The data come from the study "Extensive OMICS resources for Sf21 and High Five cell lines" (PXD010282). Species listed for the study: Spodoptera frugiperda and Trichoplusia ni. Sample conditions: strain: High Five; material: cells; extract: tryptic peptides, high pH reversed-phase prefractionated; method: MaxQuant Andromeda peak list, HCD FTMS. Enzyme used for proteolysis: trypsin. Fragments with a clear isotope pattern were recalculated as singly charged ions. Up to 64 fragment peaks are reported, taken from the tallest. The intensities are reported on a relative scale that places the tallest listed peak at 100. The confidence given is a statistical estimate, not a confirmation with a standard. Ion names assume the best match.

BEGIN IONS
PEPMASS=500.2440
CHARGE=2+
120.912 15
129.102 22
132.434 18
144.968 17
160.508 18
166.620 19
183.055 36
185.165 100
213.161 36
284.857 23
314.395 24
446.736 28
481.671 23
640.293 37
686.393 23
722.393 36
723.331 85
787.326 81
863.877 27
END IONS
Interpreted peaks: 640.29 [y5] | 787.33 [y6] | 213.16 [b2] | 129.10 [y1-H2O] | 723.33 [y6-CH4SO] | 185.17 [a2]
Best candidate: IVM[Oxidation]TDYNK (90%)
Calculated monoisotopic mass: 998.4743 Da
Error: -0.8 ppm
Intensity explained: 54%
Cleavages seen: 2 of 7
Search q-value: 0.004
Source protein: Piwi-like protein Siwi (LOC113497222, A0A7E5VWI4)
Neutral mass: 998.473 Da
Residues the ladder does not order: I1-V2, T4-K8